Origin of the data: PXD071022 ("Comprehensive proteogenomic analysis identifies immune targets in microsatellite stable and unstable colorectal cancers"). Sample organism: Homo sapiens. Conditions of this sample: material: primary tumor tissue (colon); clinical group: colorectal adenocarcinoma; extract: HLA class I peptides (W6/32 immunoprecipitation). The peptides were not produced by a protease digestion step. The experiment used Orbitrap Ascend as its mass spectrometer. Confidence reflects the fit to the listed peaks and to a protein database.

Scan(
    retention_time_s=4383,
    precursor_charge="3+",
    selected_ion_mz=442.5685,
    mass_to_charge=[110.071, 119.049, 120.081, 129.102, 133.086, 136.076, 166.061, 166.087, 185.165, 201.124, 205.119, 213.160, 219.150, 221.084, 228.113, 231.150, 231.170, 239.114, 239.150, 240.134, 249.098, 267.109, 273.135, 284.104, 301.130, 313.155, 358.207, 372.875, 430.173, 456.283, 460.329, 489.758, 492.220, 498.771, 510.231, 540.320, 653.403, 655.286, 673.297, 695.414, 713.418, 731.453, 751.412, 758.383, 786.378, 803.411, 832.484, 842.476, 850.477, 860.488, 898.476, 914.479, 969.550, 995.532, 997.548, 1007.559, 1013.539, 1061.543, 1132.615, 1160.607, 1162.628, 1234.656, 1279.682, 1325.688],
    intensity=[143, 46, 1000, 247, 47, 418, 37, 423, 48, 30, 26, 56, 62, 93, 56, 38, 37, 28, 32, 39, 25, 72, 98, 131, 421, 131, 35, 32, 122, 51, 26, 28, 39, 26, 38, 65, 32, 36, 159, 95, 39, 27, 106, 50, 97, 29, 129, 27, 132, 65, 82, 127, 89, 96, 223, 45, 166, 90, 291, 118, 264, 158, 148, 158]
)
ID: YHEKDIKVFF, probability 99%
Chemical formula: C65H92N14O16
Monoisotopic mass: 1324.6816 Da
Precursor error: +1.6 ppm
Bonds covered: 8 of 9
Protein match: Procollagen-lysine,2-oxoglutarate 5-dioxygenase 2 (PLOD2, O00469)
Protein positions: 338-347
Species: Homo sapiens
Precursor neutral mass: 1324.684 Da
Order not shown by the fragments: K4-D5
Fragment matches:
110.071  imm(H)
120.081  imm(F)
136.076  imm(Y)
166.087  y1
239.114  internal HE-CO
249.098  internal HE-H2O
267.109  internal HE
273.135  a2
301.130  b2
313.155  y2
430.173  b3
456.283  internal DIKV
510.231  internal HEKD
540.320  y4
653.403  y5
655.286  b5-H2O
673.297  b5
758.383  a6
786.378  b6
914.479  b7
995.532  b8-H2O
1007.559  y8-H2O
1013.539  b8
1132.615  a9
1160.607  b9
1162.628  y9
1325.688  parent